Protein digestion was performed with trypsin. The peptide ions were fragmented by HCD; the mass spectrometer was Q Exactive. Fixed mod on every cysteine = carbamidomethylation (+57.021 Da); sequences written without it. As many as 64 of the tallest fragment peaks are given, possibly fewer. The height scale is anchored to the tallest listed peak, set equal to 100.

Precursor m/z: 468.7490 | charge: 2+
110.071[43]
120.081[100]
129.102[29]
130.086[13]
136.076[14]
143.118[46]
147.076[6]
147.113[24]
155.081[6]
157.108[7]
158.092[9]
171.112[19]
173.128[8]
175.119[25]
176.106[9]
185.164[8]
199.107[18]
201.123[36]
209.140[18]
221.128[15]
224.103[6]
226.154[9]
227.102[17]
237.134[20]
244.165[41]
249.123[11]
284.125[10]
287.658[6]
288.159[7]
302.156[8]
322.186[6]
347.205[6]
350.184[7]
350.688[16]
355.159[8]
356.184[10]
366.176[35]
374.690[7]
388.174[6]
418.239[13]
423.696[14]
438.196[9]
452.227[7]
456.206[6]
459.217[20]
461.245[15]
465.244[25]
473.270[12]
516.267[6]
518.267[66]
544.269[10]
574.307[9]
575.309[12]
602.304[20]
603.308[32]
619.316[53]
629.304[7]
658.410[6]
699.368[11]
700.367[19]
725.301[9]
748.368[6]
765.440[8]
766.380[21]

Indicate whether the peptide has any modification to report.
No, there is none to report.

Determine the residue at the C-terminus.
R (arginine).

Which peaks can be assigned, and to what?
175.119 y1, 461.245 y5, 518.267 y6, 619.316 y7, 766.380 y8, 171.112 b2, 157.108 y1-H2O, 158.092 y1-NH3, 748.368 y8-H2O, 374.690 y8-H2O²⁺, 143.118 a2, 120.081 immonium F

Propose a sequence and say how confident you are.
GLFTGGAASR
How sure: 0.99